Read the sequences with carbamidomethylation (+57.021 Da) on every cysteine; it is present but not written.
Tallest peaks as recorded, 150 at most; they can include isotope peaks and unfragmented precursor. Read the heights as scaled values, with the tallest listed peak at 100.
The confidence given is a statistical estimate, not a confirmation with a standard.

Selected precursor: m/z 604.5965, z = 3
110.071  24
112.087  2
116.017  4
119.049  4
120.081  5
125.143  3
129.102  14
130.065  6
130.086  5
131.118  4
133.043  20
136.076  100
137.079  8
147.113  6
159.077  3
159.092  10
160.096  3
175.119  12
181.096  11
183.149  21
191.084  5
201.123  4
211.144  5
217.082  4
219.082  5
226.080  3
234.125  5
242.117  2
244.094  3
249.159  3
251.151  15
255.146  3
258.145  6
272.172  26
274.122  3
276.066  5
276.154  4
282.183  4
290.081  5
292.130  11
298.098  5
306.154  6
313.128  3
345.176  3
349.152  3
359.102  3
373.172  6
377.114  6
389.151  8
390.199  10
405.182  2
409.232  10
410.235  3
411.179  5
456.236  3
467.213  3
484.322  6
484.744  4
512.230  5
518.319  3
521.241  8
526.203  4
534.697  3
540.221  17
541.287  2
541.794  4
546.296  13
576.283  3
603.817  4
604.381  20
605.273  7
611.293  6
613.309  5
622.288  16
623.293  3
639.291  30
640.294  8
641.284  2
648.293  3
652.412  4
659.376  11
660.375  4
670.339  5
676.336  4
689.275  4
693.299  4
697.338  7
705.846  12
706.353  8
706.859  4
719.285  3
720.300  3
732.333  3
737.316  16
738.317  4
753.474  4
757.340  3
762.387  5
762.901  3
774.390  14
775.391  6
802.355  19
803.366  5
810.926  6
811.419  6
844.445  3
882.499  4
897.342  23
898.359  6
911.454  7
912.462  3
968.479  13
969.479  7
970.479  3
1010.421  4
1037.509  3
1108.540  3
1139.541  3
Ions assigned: 147.113 y1 +K, 276.154 y2 +E, 390.199 y3 +N, 521.241 y4 +M, 622.288 y5 +T, 737.316 y6 +D, 897.342 y7 +C, 1010.421 y8 +L, 251.151 b2 +LH, 411.179 b3 +C, 540.221 b4 +E, 639.291 b5 +V, 802.355 b6 +Y, 129.102 y1-H2O, 130.086 y1-NH3, 258.145 y2-H2O, 373.172 y3-NH3, 720.300 y6-NH3, 512.230 a4, 611.293 a5, 217.082 int(DT), 244.094 int(NE), 274.122 int(LC), 276.066 int(CD), 290.081 int(CE), 298.098 int(HC), 359.102 int(CDT-H2O), 377.114 int(CDT), 389.151 int(CEV), 110.071 immonium H, 133.043 immonium C(cam), 136.076 immonium Y, 137.079 immonium Y 13C, 623.293 y5 13C, 640.294 b5 13C, 738.317 y6 13C
ID: LHCEVYLCDTMNEK
Chance of being right: 0.99
PTMs: only the fixed ones | Elemental formula: C75H118N20O26S3 | Mass error: -0.6 ppm | Intensity explained: 48% | Bonds covered: 12 of 13 | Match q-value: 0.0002 | Organism: Homo sapiens | Peptide ends: one end was not made by the enzyme

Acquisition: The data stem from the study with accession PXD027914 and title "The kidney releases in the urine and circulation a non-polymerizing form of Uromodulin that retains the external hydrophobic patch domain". Species: Homo sapiens. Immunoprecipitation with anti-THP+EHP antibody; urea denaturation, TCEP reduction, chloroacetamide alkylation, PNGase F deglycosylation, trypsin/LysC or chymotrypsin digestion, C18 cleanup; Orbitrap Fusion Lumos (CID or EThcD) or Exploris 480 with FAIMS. Experimental condition: material: urine; method: Orbitrap Exploris 480, FAIMS 3 compensation voltages, 180 min gradient. Peptides were generated by digestion with trypsin. Which fragmentation method? HCD.